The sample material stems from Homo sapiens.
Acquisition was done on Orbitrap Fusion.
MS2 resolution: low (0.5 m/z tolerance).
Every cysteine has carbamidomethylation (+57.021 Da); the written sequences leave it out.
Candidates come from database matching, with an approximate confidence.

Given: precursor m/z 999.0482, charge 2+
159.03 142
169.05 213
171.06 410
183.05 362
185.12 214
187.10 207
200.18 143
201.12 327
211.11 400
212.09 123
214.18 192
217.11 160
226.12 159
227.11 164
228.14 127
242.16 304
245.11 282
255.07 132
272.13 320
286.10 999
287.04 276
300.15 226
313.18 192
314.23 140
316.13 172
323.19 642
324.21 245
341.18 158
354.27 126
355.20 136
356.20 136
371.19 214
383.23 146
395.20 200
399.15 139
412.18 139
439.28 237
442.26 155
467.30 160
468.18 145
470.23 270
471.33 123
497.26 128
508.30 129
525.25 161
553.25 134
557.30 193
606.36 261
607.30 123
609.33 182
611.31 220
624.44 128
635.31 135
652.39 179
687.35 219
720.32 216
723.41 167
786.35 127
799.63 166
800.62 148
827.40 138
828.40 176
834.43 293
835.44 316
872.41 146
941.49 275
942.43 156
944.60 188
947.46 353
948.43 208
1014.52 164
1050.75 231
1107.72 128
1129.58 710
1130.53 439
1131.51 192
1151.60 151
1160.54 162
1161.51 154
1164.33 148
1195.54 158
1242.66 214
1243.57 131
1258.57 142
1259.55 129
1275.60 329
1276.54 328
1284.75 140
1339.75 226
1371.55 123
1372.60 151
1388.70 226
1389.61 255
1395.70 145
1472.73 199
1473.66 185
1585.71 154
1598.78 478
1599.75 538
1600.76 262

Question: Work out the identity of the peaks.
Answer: {"y2": 226.12, "y3": 323.19, "y4": 470.23, "y5": 557.30, "y6": 720.32, "y7": 834.43, "y8": 947.46, "y10": 1160.54, "y11": 1275.60, "y12": 1388.70, "y14": 1598.78, "b2": 171.06, "b3": 286.10, "b4": 399.15, "b6": 609.33, "y11-NH3": 1258.57, "a4": 371.19, "y8 M+1": 948.43, "y11-NH3 M+1": 1259.55, "y11 M+1": 1276.54, "y14 M+1": 1599.75}

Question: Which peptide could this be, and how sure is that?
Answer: GLDIPLLDNVINYSFPAK[+8.0142], probability 99%

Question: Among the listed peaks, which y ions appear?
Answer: y2, y3, y4, y5, y6, y7, y8, y10, y11, y12 and y14.

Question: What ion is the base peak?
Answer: Ion b3 is the peak at m/z 286.10: the first 3 residues (GLD), charge 1+.